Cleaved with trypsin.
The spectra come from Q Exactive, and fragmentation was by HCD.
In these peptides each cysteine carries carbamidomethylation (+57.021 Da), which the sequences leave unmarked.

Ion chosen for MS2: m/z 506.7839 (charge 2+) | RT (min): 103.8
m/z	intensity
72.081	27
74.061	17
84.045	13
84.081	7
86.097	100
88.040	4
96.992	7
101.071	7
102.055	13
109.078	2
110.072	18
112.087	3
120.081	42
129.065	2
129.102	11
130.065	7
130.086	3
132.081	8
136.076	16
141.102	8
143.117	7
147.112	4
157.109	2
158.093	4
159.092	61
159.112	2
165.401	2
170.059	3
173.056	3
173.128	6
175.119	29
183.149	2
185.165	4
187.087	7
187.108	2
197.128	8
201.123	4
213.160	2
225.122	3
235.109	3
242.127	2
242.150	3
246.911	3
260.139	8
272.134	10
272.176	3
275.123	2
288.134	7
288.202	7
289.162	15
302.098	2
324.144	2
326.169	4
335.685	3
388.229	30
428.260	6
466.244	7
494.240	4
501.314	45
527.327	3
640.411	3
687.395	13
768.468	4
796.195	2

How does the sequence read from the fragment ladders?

The 2+ precursor ion, m/z 506.7839, has neutral mass 1011.553 Da.

y-ion series, C-terminus onward, starting at 19.018 (water plus a proton):
y1 175.119: +156.101 = R
y2 289.162: +114.043 = N
y3 388.229: +99.067 = V
y4 501.314: +113.085 = L/I
y5 687.395: +186.081 = W
From: last y ion; to: whole peptide (MH+); difference: 325.17 = an unread stretch

From the N-terminus, the b series, with one proton (1.007) as its origin:
b? 225.122: +224.115 = an unread stretch
b? 326.169: +101.047 = T

These singly charged ions give only part of the sequence: (224.115 Da)TWLVNR. L stands for leucine or isoleucine, which have the same mass.

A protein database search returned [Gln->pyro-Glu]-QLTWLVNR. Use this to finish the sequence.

The gap of 224.115 is [Gln->pyro-Glu]-QL, calculated 224.116.
Calculated mass 1011.550 Da; observed 1011.553 Da.

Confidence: secure, 99%
Ion assignments:
y1: 175.119
y2: 289.162
y3: 388.229
y4: 501.314
y5: 687.395
b2: 225.122
b3: 326.169
y1-18: 157.109
y1-17: 158.093
y2-17: 272.134
y5-17(2+): 335.685
b4-18: 494.240
a1: 84.045
a2: 197.128
internal LV-28: 185.165
internal LV: 213.160
internal TW-28: 260.139
internal TW: 288.134
imm(V): 72.081
imm(T): 74.061
imm(L/I): 86.097
imm(Q): 101.071
imm(R-17): 112.087
imm(W): 159.092